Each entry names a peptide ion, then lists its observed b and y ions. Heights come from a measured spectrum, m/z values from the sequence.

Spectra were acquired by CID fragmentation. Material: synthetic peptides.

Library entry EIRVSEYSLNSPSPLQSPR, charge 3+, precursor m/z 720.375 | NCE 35
881.484 (I=999) = y8
639.820 (I=879) = b11(2+)
441.246 (I=559) = y8(2+)
697.399 (I=280) = y6
900.960 (I=270) = b16(2+)
484.762 (I=180) = y9(2+)
349.203 (I=150) = y6(2+)
1278.632 (I=150) = b11
359.204 (I=140) = y3
944.476 (I=130) = b17(2+)
968.516 (I=130) = y9
1191.600 (I=130) = b10
714.378 (I=120) = b6
784.431 (I=120) = y7
596.304 (I=110) = b10(2+)
1077.557 (I=110) = b9
964.473 (I=100) = b8
1082.559 (I=100) = y10
487.262 (I=90) = y4
688.346 (I=80) = b12(2+)
877.441 (I=80) = b7
958.995 (I=60) = y17(2+)
272.172 (I=50) = y2
541.783 (I=50) = y10(2+)
585.336 (I=50) = b5
836.931 (I=50) = b15(2+)
539.282 (I=40) = b9(2+)
600.346 (I=40) = y5
641.841 (I=40) = y12(2+)
831.410 (I=40) = y15(2+)
482.740 (I=30) = b8(2+)
598.325 (I=30) = y11(2+)
399.235 (I=20) = b3
498.303 (I=20) = b4
731.862 (I=20) = b13(2+)
780.389 (I=20) = b14(2+)
1015.537 (I=20) = y18(2+)
1195.643 (I=20) = y11
787.894 (I=10) = y14(2+)
993.002 (I=10) = b18(2+)
1445.738 (I=10) = y13
1462.717 (I=10) = b13

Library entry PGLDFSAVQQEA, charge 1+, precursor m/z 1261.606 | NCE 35
1172.558 (I=999) = b11
787.398 (I=749) = b8
1043.516 (I=718) = b10
915.457 (I=609) = b9
383.193 (I=250) = b4
688.330 (I=250) = b7
879.421 (I=250) = y8
530.261 (I=156) = b5
617.293 (I=125) = b6
475.215 (I=47) = y4
732.352 (I=47) = y7
1164.553 (I=47) = y11
645.320 (I=31) = y6
994.448 (I=31) = y9
1107.532 (I=31) = y10

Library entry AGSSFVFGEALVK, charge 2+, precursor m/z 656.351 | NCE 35
763.435 (I=999) = y7
862.503 (I=679) = y8
616.366 (I=579) = y6
549.267 (I=290) = b6
1009.572 (I=230) = y9
1165.589 (I=220) = b12
696.335 (I=170) = b7
431.755 (I=150) = y8(2+)
430.302 (I=130) = y4
450.198 (I=130) = b5
1066.520 (I=120) = b11
559.345 (I=110) = y5
359.265 (I=80) = y3
882.399 (I=80) = b9
953.436 (I=80) = b10
246.181 (I=60) = y2
592.322 (I=60) = y11(2+)
1096.604 (I=50) = y10
753.357 (I=40) = b8
505.289 (I=20) = y9(2+)
620.832 (I=20) = y12(2+)
303.130 (I=10) = b4
1183.636 (I=10) = y11

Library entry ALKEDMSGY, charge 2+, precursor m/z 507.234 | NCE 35
829.340 (I=999) = y7
775.365 (I=470) = b7
832.387 (I=460) = b8
688.333 (I=420) = b6
182.081 (I=370) = y1
239.103 (I=320) = y2
326.135 (I=290) = y3
701.245 (I=190) = y6
557.293 (I=180) = b5
185.128 (I=160) = b2
457.175 (I=140) = y4
442.266 (I=70) = b4
313.223 (I=60) = b3
471.715 (I=60) = y8(2+)
572.202 (I=60) = y5
416.697 (I=50) = b8(2+)
942.424 (I=20) = y8

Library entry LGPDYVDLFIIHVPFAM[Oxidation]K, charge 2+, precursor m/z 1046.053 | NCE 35
1482.799 (I=999) = b13
609.307 (I=539) = y5
958.518 (I=330) = y8
1383.731 (I=330) = b12
845.434 (I=320) = y7
1446.781 (I=320) = y12
1218.670 (I=310) = y10
1331.754 (I=290) = y11
961.000 (I=230) = y16(2+)
1071.602 (I=230) = y9
854.960 (I=200) = y14(2+)
1133.588 (I=200) = b10
708.375 (I=160) = y6
1020.504 (I=150) = b9
1246.672 (I=150) = b11
760.351 (I=130) = b7
1545.850 (I=130) = y13
645.324 (I=80) = b6
873.435 (I=70) = b8
989.511 (I=70) = y17(2+)
973.000 (I=50) = b17(2+)
1797.957 (I=50) = b16
546.256 (I=40) = b5
1708.913 (I=40) = y14
1726.920 (I=40) = b15
365.185 (I=30) = y3
899.482 (I=30) = b16(2+)
383.193 (I=20) = b4
512.254 (I=20) = y4
723.894 (I=20) = y12(2+)
666.381 (I=10) = y11(2+)
912.474 (I=10) = y15(2+)

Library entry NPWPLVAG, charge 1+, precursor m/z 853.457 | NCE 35
642.361 (I=999) = y6
707.388 (I=849) = b6
456.282 (I=569) = y5
778.425 (I=549) = b7
739.414 (I=240) = y7
398.182 (I=180) = b3
608.319 (I=160) = b5
495.235 (I=60) = b4
359.229 (I=10) = y4